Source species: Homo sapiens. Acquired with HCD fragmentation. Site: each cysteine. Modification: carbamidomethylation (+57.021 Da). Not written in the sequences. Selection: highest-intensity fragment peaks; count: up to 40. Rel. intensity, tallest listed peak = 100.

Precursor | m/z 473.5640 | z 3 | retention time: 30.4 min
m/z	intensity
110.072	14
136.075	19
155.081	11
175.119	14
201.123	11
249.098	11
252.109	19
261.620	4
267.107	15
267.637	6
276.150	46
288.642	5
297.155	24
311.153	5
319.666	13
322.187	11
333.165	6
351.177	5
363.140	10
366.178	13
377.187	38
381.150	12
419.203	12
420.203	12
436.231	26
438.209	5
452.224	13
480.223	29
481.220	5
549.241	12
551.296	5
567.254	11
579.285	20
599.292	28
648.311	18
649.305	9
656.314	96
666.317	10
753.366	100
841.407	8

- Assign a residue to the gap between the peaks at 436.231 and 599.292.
  Delta = 163.061; match: tyrosine (Y) (residue mass 163.063).

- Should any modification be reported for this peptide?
  No, none.

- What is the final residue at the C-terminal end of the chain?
  R (arginine).

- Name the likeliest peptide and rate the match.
  VEHNVSPGYNFR
Match confidence: very strong

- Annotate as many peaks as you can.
  110.072 is immonium H, 136.075 is immonium Y, 155.081 is int(PG), 175.119 is y1, 201.123 is a2, 249.098 is int(EH-H2O), 252.109 is int(HN), 267.107 is int(EH), 322.187 is y2, 351.177 is int(HNV), 363.140 is int(EHN-H2O), 366.178 is b3, 377.187 is y6++, 381.150 is int(EHN), 419.203 is y3-NH3, 436.231 is y3, 438.209 is int(HNVS), 452.224 is a4, 480.223 is b4, 551.296 is a5, 579.285 is b5, 599.292 is y4, 648.311 is b6-H2O, 656.314 is y5, 666.317 is b6, 753.366 is y6

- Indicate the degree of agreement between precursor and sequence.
  The m/z should be 473.5652 in theory, so the error is -2.6 ppm.

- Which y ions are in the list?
  y1, y2, y3, y4, y5 and y6.

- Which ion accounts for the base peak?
  At m/z 753.366: y6, corresponding to the last 6 residues (PGYNFR), charge 1+.